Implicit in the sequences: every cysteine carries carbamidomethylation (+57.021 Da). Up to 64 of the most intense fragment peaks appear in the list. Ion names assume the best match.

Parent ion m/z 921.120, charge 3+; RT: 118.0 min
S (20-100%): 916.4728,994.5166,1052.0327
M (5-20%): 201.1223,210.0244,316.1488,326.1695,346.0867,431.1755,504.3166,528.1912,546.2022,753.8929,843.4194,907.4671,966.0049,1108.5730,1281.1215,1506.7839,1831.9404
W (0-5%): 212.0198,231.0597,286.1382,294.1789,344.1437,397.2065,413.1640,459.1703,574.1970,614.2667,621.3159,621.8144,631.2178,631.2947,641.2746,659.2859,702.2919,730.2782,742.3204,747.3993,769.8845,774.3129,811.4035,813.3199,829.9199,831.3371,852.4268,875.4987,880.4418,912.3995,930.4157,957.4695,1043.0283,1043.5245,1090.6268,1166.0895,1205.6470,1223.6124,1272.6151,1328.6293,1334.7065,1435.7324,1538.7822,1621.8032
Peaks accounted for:
y2	294.1789
y4	504.3166
y6	747.3993
y7	875.4987
y9	1090.6268
y10	1205.6470
y11	1334.7065
y12	1435.7324
y13	1506.7839
y13²⁺	753.8929
y14	1621.8032
y14²⁺	811.4035
y16	1831.9404
y16²⁺	916.4728
y17²⁺	966.0049
y18²⁺	994.5166
y19²⁺	1052.0327
y20²⁺	1108.5730
y21²⁺	1166.0895
y22²⁺	1223.6124
y23²⁺	1281.1215
b2	201.1223
b3	316.1488
b4	431.1755
b5	546.2022
b6	659.2859
b7	774.3129
b8	831.3371
y16-H2O²⁺	907.4671
y19-H2O²⁺	1043.0283
y19-NH3²⁺	1043.5245
y23-NH3²⁺	1272.6151
b4-H2O	413.1640
b5-H2O	528.1912
b6-H2O	641.2746
b8-H2O	813.3199
b9-H2O	912.3995
a6	631.2947
int DD	231.0597
int LDG	286.1382
int PLD	326.1695
int LDD	344.1437
int DDD	346.0867
int PLDA	397.2065
int LDDD	459.1703
Sequences that fit: {"SLDDDLDGVPLDATEDSKKNEPIFK": 0.99}
Modifications: none | Chemical formula: C119H189N29O46 | Theoretical neutral mass: 2760.3341 Da | Share of listed intensity explained: 85% | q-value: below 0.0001 | Precursor neutral mass: 2760.338 Da | Order taken from the database: S1-L2, P10-L11, S17-K18, N20-E21, P22-I23, F24-K25

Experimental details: Species listed for the study: Homo sapiens and Mus musculus. Proteolytic enzyme: trypsin. Spectrometer: Q Exactive.